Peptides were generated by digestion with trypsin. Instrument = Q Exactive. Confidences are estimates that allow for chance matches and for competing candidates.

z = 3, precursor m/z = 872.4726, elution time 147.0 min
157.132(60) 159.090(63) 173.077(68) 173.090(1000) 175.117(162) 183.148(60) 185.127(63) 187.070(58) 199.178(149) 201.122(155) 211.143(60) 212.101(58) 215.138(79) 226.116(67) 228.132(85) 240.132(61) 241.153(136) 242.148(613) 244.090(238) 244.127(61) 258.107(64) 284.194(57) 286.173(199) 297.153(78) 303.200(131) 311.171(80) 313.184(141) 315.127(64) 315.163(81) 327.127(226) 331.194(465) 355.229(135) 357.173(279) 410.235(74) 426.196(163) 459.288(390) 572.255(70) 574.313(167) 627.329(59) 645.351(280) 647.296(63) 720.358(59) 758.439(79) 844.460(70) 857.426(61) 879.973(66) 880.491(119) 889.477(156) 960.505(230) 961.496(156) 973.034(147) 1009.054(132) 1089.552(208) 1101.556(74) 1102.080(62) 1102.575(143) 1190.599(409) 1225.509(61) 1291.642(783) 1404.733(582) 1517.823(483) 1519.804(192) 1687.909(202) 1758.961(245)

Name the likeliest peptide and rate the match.
TALQDAASVAGLLITTEAMIADKPSK (0.99)

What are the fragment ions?
b2 at 173.09, y12 at 1291.64, internal LQ at 242.15, y13 at 1404.73, y14 at 1517.82, y3 at 331.19, y11 at 1190.60, y4 at 459.29, y6 at 645.35, internal LQD at 357.17, y17 at 1758.96, internal QD at 244.09, y9 at 960.51, y10 at 1089.55, y16 at 1687.91, b3 at 286.17, y5 at 574.31, y8 at 889.48, y19++ at 973.03, y3-H2O at 313.18, internal AGLL at 355.23, internal VAG at 228.13, internal ADK at 315.16, y7 at 758.44, internal IT at 215.14, y16++ at 844.46, y17++ at 879.97, internal QDA at 315.13, internal DAA at 258.11, internal AL at 185.13, internal DK at 244.13, b9 at 857.43, internal AL-CO at 157.13, internal DA at 187.07, internal GLL at 284.19

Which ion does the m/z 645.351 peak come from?
Peak at m/z 645.351, assigned y6: the last 6 residues (ADKPSK), charge 1+.

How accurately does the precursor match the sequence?
The error is +2.8 ppm, given a calculated m/z of 872.4702.

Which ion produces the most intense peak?
At m/z 173.090: b2, corresponding to the first 2 residues (TA), charge 1+.

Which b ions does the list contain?
b2, b3 and b9.